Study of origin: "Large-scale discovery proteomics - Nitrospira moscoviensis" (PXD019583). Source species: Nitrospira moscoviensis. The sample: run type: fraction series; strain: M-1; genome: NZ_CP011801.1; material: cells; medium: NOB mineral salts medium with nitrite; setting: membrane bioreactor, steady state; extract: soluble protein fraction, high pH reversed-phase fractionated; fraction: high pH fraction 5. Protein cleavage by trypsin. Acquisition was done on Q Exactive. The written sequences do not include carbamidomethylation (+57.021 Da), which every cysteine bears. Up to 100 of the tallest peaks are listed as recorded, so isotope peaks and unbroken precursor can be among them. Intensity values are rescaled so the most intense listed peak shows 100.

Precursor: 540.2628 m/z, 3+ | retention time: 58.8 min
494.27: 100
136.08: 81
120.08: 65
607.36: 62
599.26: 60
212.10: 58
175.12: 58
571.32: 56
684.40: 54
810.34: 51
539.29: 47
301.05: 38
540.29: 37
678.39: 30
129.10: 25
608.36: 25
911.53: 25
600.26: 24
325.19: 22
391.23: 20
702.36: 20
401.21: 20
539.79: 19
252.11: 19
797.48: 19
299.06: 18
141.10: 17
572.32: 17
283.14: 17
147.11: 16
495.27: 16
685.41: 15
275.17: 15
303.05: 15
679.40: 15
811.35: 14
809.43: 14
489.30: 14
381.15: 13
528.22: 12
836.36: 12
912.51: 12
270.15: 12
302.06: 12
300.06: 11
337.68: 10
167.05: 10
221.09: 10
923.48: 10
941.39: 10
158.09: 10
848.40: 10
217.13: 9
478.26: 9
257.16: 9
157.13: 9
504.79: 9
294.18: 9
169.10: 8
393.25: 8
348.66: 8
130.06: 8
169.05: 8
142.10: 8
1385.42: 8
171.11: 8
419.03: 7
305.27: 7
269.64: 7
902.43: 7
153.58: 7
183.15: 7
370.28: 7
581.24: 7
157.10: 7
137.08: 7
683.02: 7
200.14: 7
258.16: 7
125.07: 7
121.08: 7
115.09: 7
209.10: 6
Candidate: HNEFAPNMALGYVR (high, 99%)
Formula: C72H107N21O20S
Mass error: -3.5 ppm
Matched intensity: 45%
Protein match: Porin (NITMOv2_4596, A0A0K2GJ45)
Location: 69-82
Measured neutral mass: 1617.767 Da
Stretches of unproven order: H1-N2, G11-V13
Fragment ions: 120.08 [F immonium] | 121.08 [F immonium iso1] | 136.08 [Y immonium] | 137.08 [Y immonium iso1] | 158.09 [y_1-NH3] | 171.11 [LG internal] | 175.12 [y_1] | 212.10 [PN internal] | 221.09 [GY internal] | 252.11 [b_2] | 257.16 [y_2-NH3] | 348.66 [b_6^2] | 381.15 [b_3] | 494.27 [y_4] | 495.27 [y_4 iso1] | 528.22 [b_4] | 581.24 [b_5-H2O] | 599.26 [b_5] | 600.26 [b_5 iso1] | 607.36 [y_5] | 608.36 [y_5 iso1] | 678.39 [y_6] | 679.40 [y_6 iso1] | 809.43 [y_7] | 923.48 [y_8] | 941.39 [b_8]
Probably co-isolated: APNLLGLPER, 2+, precursor 540.31. Ions: 169.10 [b_2] | 283.14 [b_3] | 401.21 [y_3] | 571.32 [y_5] | 684.40 [y_6] | 797.48 [y_7] | 911.53 [y_8]